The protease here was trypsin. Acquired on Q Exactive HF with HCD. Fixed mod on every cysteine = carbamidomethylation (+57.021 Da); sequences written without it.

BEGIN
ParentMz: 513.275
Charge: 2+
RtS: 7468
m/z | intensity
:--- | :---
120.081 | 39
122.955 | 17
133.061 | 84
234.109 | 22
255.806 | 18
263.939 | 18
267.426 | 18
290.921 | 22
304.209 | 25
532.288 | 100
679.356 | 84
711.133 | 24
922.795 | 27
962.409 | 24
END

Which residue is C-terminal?
Asparagine, i.e. N.

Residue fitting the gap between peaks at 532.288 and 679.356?
Difference 147.068, in line with phenylalanine (F) (residue mass 147.068).

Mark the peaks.
133.06: y1; 234.11: y2; 532.29: b4; 679.36: b5; 120.08: imm(F)

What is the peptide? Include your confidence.
RFLDFITN 99%

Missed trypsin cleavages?
1 (after R1).